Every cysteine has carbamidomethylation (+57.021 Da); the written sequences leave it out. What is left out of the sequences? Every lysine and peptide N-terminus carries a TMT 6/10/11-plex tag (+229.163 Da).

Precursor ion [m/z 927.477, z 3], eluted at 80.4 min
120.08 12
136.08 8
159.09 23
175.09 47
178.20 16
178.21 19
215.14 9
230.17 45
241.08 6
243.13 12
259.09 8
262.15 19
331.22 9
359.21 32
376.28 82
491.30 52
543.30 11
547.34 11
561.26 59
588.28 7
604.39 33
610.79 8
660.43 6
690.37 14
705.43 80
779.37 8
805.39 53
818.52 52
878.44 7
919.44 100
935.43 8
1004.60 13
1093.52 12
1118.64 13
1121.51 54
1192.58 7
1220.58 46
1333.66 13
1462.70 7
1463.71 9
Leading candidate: EPSFDNW(ox)VIEEANWLTLDK [75%]
Neutral mass: 2779.409 Da
Marked peaks:
| m/z | ion |
|---|---|
| 919.44 | b6 |
| 376.28 | y1 |
| 705.43 | y4 |
| 1121.51 | b7 |
| 805.39 | b5 |
| 491.30 | y2 |
| 818.52 | y5 |
| 1220.58 | b8 |
| 230.17 | intact tag |
| 604.39 | y3 |
| 359.21 | b1 |
| 159.09 | immonium W |
| 690.37 | b4 |
| 1333.66 | b9 |
| 1118.64 | y7 |
| 1004.60 | y6 |
| 120.08 | immonium F |
| 243.13 | internal IE |
| 1093.52 | a7 |
| 543.30 | b3 |
| 1463.71 | b10+i |
| 331.22 | a1 |
| 215.14 | internal LT |
| 259.09 | internal EE |
| 1462.70 | b10 |
| 1192.58 | a8 |
| 241.08 | internal EE-18 |

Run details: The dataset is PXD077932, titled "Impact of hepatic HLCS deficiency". Taxonomy: Mus musculus. Recorded for this sample: run type: fraction series; material: liver; genotype: Hlcs floxed; time: 24 h fasted; tmt mix: eGFP-injected control and iCre-injected Hlcs liver knockout; fraction: 4. Enzymatic digestion was performed using trypsin. The instrument was Orbitrap Fusion Lumos, and the fragmentation method was HCD.